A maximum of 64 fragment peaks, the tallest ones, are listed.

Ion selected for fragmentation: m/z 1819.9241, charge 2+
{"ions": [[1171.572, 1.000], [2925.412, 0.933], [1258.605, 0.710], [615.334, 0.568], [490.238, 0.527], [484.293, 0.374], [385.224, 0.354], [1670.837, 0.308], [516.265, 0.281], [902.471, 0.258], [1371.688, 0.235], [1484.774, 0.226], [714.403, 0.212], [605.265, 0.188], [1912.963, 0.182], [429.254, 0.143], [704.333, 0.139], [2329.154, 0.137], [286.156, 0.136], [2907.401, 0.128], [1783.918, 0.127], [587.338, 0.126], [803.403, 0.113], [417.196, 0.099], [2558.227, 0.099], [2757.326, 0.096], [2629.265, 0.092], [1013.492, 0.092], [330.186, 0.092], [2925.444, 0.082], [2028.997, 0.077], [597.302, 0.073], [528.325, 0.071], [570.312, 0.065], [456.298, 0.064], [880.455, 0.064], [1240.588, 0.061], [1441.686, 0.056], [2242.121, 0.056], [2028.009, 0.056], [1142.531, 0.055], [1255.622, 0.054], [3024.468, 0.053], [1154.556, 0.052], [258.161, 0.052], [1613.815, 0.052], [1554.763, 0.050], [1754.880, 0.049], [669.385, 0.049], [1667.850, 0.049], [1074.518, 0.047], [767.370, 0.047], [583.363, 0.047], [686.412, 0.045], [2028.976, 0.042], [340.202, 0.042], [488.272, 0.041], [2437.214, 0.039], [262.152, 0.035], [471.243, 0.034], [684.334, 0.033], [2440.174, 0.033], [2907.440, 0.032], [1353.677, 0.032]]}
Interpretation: VVWVMVPAGAATQSTIDELGELLSPGDVVVDGGNSR 98%
Mods: none; Chemical formula: C158H256N42O54S; Calculated mass: 3637.8298 Da; Mass error: +1.1 ppm; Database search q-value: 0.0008; Protein match: 6-phosphogluconate dehydrogenase, decarboxylating (gnd, A0ABY3Z2N1); Protein positions: 53-88; Neutral mass: 3637.834 Da; Order taken from the database: V1-W3, P7-Q13, T15-D17, G26-D27, G32-N34, S35-R36
Ions assigned: 258.161 internal-VW-CO, 262.152 y2, 286.156 internal-VW, 330.186 internal-VMV, 385.224 b3, 417.196 internal-WVM, 456.298 a4, 471.243 internal-IDEL, 484.293 b4, 490.238 y5, 516.265 internal-VWVM, 587.338 a5, 605.265 y6, 615.334 b5, 686.412 a6, 704.333 y7, 714.403 b6, 803.403 y8, 902.471 y9, 1074.518 y11, 1171.572 y12, 1240.588 y13-H2O, 1258.605 y13, 1353.677 y14-H2O, 1371.688 y14, 1484.774 y15, 1613.815 y16, 1670.837 y17, 1783.918 y18, 1912.963 y19, 2242.121 y22, 2329.154 y23, 2440.174 y24-NH3, 2907.440 y30-H2O, 2925.444 y30

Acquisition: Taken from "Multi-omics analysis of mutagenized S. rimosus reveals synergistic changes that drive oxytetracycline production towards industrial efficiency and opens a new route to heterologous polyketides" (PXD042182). Sample: Streptomyces rimosus subsp. rimosus. Conditions of this sample: material: cells. Digestion: trypsin. The experiment used Q Exactive HF as its mass spectrometer. Fragment peaks have been charge-reduced to 1+ wherever their charge could be determined.